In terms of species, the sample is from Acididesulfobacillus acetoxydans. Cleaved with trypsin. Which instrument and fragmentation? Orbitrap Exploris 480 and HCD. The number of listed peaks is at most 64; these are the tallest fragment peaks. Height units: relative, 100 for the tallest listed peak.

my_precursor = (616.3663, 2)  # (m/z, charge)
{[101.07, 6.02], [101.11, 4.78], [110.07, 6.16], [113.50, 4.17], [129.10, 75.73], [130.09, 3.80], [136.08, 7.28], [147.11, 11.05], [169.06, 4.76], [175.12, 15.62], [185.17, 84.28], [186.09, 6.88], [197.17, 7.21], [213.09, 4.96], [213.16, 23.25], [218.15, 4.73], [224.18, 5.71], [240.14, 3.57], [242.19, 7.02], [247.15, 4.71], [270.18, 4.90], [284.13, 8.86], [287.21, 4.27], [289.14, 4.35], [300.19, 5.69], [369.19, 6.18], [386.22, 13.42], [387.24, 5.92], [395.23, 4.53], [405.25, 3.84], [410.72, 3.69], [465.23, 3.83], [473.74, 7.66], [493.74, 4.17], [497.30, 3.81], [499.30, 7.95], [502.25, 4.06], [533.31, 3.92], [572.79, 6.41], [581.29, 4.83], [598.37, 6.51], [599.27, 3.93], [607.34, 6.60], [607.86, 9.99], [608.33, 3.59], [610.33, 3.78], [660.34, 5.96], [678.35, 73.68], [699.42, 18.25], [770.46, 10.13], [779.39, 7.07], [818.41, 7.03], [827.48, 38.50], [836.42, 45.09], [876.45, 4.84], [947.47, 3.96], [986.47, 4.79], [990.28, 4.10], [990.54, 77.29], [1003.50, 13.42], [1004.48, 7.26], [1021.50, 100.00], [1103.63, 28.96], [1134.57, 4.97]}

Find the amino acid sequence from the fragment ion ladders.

The precursor ion (m/z 616.3663, charge 2+) has a neutral mass of 1230.718 Da.

The y ions, taken from the C-terminus, build up from water plus a proton (19.018):
y1 175.12: +156.10 = R
y3 386.22: +211.10 = possibly N + P (order not shown)
y4 499.30: +113.08 = L/I
y5 598.37: +99.07 = V
y6 699.42: +101.05 = T
y7 770.46: +71.04 = A
y8 827.48: +57.02 = G
y9 990.54: +163.06 = Y
y10 1103.63: +113.09 = L/I
Mass difference, last y ion to MH+: 128.10 = K

The b series goes from the N-terminus, and its starting value is a proton (1.007):
b2 242.19: +241.18 = possibly K + L/I (order not shown)
b3 405.25: +163.06 = Y
b? 533.31: +128.06 = possibly Q, or A + G (order not shown)

Putting the steps together: KLYGATVL[211.10]R. This is not a full sequence. L = Leu or Ile.

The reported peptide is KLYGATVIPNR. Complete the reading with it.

PN weighs 211.096, for the gap of 211.10.
Total: 1230.708 Da calculated, 1230.718 Da from the precursor.

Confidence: very strong, 99%
Assignments:
990.54: y9
827.48: y8
1103.63: y10
699.42: y6
175.12: y1
386.22: y3
770.46: y7
607.86: prec-NH3^2+
499.30: y4
136.08: imm. Y
242.19: b2
598.37: y5
369.19: y3-NH3
387.24: b3-H2O
224.18: b2-H2O
101.11: a1
533.31: b5
405.25: b3
Probable second peptide in the scan: VIGQGTPGETFK (2+, m/z 617.33): y1 147.11, b2 213.16, b3 270.18, y3 395.23, y5 581.29, y6 678.35, y7 779.39, y8 836.42, y10 1021.50